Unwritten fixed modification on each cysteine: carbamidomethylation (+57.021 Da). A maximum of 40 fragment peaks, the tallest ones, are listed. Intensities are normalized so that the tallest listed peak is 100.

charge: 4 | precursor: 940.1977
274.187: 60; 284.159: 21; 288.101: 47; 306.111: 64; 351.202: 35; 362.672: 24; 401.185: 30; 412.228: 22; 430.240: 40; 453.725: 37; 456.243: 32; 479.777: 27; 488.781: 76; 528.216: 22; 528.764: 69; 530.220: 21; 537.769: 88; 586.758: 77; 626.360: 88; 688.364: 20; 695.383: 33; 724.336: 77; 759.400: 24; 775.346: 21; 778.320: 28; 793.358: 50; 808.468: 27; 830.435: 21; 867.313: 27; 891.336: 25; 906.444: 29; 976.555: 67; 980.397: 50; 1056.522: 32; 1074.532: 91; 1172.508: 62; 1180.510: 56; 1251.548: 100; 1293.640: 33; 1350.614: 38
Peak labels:
- 1074.53: y10-98
- 537.77: y10-98^2
- 626.36: y6-98
- 724.34: y6
- 586.76: y10^2
- 306.11: b3
- 1172.51: y10
- 274.19: y2
- 793.36: y7-98
- 288.10: b3-18
- 430.24: y4-98
- 453.73: y8-98^2
- 1293.64: b24^2
- 456.24: internal PTEK
- 401.19: b4-18
- 906.44: y8-98
- 778.32: b7
- 891.34: y7
- 362.67: y6^2
- 528.22: y4
- 284.16: internal SPV
Best hit: AM[+15.9949]SLQCAPTEKPLSDTIKSPVVSEPAIS[+79.9663]PVSS[+79.9663]VR (0.45); else AM[+15.9949]SLQCAPTEKPLSDTIKSPVVSEPAIS[+79.9663]PVS[+79.9663]SVR (0.15); else anything else (0.40)

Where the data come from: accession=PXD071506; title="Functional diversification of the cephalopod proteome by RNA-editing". The study covers Homo sapiens and Doryteuthis pealeii. Proteins were digested with trypsin. Peptides were fragmented with HCD and the spectra were recorded on Orbitrap Exploris 480.